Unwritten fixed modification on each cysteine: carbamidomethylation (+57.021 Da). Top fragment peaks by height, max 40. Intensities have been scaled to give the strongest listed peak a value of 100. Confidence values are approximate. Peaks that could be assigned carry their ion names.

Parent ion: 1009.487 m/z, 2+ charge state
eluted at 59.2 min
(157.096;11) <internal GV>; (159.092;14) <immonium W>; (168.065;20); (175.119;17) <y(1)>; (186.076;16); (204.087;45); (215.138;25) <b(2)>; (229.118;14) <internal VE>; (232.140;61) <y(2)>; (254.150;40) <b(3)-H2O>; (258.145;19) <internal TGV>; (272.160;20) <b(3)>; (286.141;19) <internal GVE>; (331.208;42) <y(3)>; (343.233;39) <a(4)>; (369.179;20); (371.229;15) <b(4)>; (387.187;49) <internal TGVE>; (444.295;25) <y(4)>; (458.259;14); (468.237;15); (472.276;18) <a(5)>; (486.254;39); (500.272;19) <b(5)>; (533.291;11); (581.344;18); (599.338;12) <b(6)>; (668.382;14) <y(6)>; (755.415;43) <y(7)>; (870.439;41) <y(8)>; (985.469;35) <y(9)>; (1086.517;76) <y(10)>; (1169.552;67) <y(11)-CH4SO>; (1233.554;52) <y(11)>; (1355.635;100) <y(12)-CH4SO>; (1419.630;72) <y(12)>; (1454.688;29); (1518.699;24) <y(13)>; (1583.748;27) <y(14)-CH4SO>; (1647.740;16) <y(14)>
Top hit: ITGVEVWM(ox)TDDSSHLVGR
Confidence: very high, 99%
Next best: none found
Molecular formula: C86H136N24O30S
Calculated mass: 2016.9575 Da
Explained intensity: 82%
Backbone bonds with an ion: 15 of 17
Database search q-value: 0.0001
From protein: Jacalin-type lectin domain-containing protein (DPMN_032081, A0A9D4M163)
Residues: 81-98
Neutral mass: 2016.959 Da

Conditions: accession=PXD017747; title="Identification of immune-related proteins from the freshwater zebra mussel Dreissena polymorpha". Species of origin: Dreissena polymorpha. Digestion: trypsin. Analysis was carried out on Q Exactive HF.